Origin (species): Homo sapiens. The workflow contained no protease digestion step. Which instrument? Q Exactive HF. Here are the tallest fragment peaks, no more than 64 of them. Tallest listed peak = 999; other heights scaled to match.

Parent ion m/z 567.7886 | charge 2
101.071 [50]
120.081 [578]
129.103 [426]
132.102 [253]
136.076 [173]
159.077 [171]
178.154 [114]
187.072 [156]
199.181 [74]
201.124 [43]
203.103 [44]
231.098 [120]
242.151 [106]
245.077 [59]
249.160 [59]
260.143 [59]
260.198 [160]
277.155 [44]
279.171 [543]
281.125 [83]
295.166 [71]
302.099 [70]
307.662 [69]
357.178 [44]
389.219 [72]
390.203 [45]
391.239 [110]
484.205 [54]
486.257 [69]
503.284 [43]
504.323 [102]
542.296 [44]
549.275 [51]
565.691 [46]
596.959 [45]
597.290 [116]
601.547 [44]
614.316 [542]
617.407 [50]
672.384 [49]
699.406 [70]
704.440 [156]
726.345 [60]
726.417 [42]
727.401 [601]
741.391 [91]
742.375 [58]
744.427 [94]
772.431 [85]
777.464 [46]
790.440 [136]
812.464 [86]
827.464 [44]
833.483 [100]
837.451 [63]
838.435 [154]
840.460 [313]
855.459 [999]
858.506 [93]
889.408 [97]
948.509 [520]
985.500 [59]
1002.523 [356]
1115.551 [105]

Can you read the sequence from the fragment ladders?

At charge 2+, a precursor m/z of 567.7886 gives a neutral mass of 1133.563 Da.

Starting from water plus a proton (19.018), the y series reads from the C-terminus:
y1 132.102: +113.084 = L/I
y2 260.198: +128.096 = K
y3 391.239: +131.041 = M
y4 504.323: +113.084 = L/I
y5 617.407: +113.084 = L/I
y6 704.440: +87.033 = S
y7 833.483: +129.043 = E
y8 948.509: +115.026 = D
MH+ exceeds the last y ion by 186.06, corresponding to maybe W, or A + D, or E + G; order not shown

Series: b; read from: N-terminus; start: a proton (1.007):
b ion 187.072: +186.065 = maybe W, or A + D, or E + G; order not shown
b ion 302.099: +115.027 = D

Together the steps give {186.065}DESLLMKL, with each open stretch written as its mass. Any L could be I.

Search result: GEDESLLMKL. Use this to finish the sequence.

- GE: calculated 186.064, observed 186.065
The peptide's calculated mass is 1133.564 Da.

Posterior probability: 0.99
Identified fragments: {"y1 +L": 132.102, "y2 +K": 260.198, "y3 +M": 391.239, "y4 +L": 504.323, "y5 +L": 617.407, "y6 +S": 704.440, "y7 +E": 833.483, "y8 +D": 948.509, "b2 +GE": 187.072, "b3 +D": 302.099, "a2": 159.077}